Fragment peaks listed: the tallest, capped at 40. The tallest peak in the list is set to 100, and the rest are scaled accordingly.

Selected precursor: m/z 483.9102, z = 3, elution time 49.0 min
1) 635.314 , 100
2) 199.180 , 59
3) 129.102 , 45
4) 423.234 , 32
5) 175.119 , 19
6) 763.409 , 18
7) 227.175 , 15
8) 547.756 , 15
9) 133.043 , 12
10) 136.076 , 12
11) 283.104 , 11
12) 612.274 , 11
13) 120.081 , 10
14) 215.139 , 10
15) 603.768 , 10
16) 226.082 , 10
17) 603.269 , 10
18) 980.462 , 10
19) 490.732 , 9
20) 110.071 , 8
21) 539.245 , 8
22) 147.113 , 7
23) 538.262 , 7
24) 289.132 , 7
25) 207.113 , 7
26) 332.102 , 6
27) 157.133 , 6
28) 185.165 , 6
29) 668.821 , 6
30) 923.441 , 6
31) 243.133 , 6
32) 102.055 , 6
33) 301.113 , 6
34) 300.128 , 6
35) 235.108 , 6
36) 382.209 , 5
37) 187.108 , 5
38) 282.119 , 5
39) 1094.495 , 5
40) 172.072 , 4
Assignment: LLENGC(cam)KPDFTR
How sure: confident, 99%
Modifications: carbamidomethylation on C6; Elemental formula: C62H100N18O20S; Calculated mass: 1448.7082 Da; Explained intensity: 77%; Cleavages seen: 10 of 11; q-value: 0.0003; Precursor neutral mass: 1448.709 Da; Stretches of unproven order: F10-T11
Marked peaks:
1) 635.314 , 100 y5
2) 199.180 , 59 a2
3) 129.102 , 45 none
4) 423.234 , 32 y3
5) 175.119 , 19 y1
6) 763.409 , 18 y6
7) 227.175 , 15 b2
8) 547.756 , 15 y9^2+
9) 133.043 , 12 immonium C(cam)
10) 136.076 , 12 none
11) 283.104 , 11 internal-ENG-H2O
12) 612.274 , 11 y10^2+
13) 120.081 , 10 immonium F
14) 215.139 , 10 internal-LE-CO
15) 603.768 , 10 y10-NH3^2+
16) 226.082 , 10 none
17) 603.269 , 10 y10-H2O^2+
18) 980.462 , 10 y8
19) 490.732 , 9 y8^2+
20) 110.071 , 8 none
21) 539.245 , 8 y9-NH3^2+
22) 147.113 , 7 none
23) 538.262 , 7 y4
24) 289.132 , 7 internal-C(cam)K
25) 207.113 , 7 none
26) 332.102 , 6 internal-NGC(cam)
27) 157.133 , 6 none
28) 185.165 , 6 none
29) 668.821 , 6 y11^2+
30) 923.441 , 6 y7
31) 243.133 , 6 internal-LE
32) 102.055 , 6 immonium E
33) 301.113 , 6 internal-ENG
34) 300.128 , 6 none
35) 235.108 , 6 none
36) 382.209 , 5 y6^2+
37) 187.108 , 5 none
38) 282.119 , 5 none
39) 1094.495 , 5 y9
40) 172.072 , 4 internal-NG

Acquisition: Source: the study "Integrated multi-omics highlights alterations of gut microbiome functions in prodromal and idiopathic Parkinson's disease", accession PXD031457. Proteins were proteolysed with trypsin. The instrument in this experiment was Q Exactive HF.